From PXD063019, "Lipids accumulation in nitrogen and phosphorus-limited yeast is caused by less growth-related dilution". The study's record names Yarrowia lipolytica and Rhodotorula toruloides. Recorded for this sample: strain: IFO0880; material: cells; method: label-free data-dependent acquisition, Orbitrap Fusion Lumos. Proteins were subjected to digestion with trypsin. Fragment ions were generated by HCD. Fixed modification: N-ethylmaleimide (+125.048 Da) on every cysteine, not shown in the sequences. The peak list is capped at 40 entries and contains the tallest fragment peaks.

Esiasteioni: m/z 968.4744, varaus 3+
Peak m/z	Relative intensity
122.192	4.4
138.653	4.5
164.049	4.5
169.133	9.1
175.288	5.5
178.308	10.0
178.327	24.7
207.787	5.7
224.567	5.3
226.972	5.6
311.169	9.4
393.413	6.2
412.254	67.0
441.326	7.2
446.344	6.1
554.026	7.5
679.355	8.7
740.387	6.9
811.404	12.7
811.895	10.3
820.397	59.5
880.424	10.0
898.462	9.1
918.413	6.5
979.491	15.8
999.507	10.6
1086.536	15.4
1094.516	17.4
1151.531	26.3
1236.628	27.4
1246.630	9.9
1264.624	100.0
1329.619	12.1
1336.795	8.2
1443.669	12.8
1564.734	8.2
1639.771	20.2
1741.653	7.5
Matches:
1. RGPPAAEGSGVN[Deamidated]GIPVNGDASTSAEAQPPAK | 0.90
Modified residues: deamidation on N12
Molecular formula: C121H195N37O46
Calculated mass: 2902.4057 Da
Error: -1.5 ppm
Matched intensity: 72%
Cleavages seen: 13 of 30
Source protein: KRR1 small subunit processome component (FGENESH: predicted gene_1.542, A0A0K3CC05)
Explained peaks: 311.169 int PVN | 412.254 y4 | 679.355 b7 | 740.387 y7 | 820.397 y17^2 | 880.424 b10 | 898.462 y9 | 979.491 b11 | 999.507 y10 | 1086.536 y11 | 1094.516 b12 | 1151.531 b13 | 1236.628 a14 | 1264.624 b14 | 1329.619 y14 | 1443.669 y15 | 1639.771 y17